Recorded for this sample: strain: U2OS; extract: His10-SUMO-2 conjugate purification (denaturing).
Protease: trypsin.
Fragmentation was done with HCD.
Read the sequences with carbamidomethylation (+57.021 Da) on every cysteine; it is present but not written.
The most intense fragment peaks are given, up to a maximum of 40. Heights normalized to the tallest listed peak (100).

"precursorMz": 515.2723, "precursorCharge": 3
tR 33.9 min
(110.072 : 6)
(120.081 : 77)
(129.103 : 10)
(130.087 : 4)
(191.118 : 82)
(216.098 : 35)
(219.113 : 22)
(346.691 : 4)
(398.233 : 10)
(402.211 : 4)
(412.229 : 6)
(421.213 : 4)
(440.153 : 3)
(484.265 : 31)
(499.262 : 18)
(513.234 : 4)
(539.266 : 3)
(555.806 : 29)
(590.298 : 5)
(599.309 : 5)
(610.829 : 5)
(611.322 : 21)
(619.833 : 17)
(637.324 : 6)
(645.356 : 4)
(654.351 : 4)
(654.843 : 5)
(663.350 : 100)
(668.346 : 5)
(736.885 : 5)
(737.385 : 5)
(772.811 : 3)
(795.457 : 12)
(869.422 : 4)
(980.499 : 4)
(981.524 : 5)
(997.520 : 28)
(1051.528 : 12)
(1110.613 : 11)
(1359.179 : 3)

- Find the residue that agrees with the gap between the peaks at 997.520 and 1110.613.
  Difference 113.093, in line with leucine or isoleucine (L/I) (residue mass 113.084).

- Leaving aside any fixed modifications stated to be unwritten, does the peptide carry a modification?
  The answer is no.

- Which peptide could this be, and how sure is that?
  AFSQISDLNRHQK (confidence 0.99)

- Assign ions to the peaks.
  110.072 (imm. H) | 120.081 (imm. F) | 129.103 (y1-H2O) | 130.087 (y1-NH3) | 191.118 (a2) | 216.098 (internal SQ) | 219.113 (b2) | 398.233 (y6++) | 412.229 (y3) | 499.262 (y8++) | 555.806 (y9++) | 610.829 (y10-H2O++) | 611.322 (y10-NH3++) | 619.833 (y10++) | 654.351 (y11-H2O++) | 654.843 (y11-NH3++) | 663.350 (y11++) | 736.885 (y12++) | 737.385 (y12++ iso1) | 795.457 (y6) | 980.499 (y8-NH3) | 997.520 (y8) | 1110.613 (y9)

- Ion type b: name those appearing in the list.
  b2.

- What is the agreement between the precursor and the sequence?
  The calculated m/z is 515.2707, so the error is +3.1 ppm.

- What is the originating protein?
  Zinc finger protein 436 (ZNF436, Q9C0F3), residues 146 to 158.

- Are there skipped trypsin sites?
  Number missed: 1, directly after R10.